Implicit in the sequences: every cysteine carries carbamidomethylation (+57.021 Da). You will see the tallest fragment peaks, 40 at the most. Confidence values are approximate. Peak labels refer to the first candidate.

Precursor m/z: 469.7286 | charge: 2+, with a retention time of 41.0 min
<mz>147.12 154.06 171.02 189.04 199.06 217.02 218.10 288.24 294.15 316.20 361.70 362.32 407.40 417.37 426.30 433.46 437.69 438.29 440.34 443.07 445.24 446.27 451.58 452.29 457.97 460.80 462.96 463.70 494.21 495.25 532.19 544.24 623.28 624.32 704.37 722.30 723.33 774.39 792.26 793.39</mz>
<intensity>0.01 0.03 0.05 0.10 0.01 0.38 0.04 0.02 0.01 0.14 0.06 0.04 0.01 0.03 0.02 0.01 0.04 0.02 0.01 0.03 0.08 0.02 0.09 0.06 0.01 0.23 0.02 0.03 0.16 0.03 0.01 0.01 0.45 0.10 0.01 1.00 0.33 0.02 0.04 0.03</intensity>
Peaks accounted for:
a2+ 189.04
b2-H2O+ 199.06
b2+ 217.02
y2+ 294.15
b3+ 316.20
y6++ 361.70
y7++ 426.30
b4+ 445.24
b4+ isotope 446.27
prec-H2O++ 460.80
y4+ 494.21
y4+ isotope 495.25
b5+ 532.19
y5+ 623.28
y5+ isotope 624.32
y6+ 722.30
y6+ isotope 723.33
b7+ 792.26
Putative peptide: SEVESLM[Oxidation]K - 0.99
Modified residues: oxidation on M7 | Chemical formula: C38H67N9O16S | Calculated mass: 937.4426 Da | Matched intensity: 83% | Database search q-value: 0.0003 | Precursor neutral mass: 937.443 Da | Order not fixed by the main ion series: none

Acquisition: The sample was obtained from Mus musculus. HA-tagged mu-opioid receptor (HA-MOP) knock-in mice were used to immunoisolate the receptor from brain, to map agonist-induced phosphorylation and to look for peptides of proposed C-terminal splice variants. Mice received saline, morphine, fentanyl or etonitazene, and the HA-MOP gel band of each brain immunoprecipitate was analysed by repeated nanoLC-MS/MS injections. Sample details: material: brain HA immunoprecipitate, HA-MOP gel band; genotype: HA-MOP knock-in (HA-tagged Oprm1); treatment: etonitazene; dose: 30 µg/kg i.p; time: 30 min; extract: anti-HA immunoprecipitation, in-gel tryptic digest. For digestion, trypsin was used. Fragmentation by CID; spectra measured on LTQ Orbitrap Velos. Fragments were measured at unit resolution, so match them within 0.5 m/z.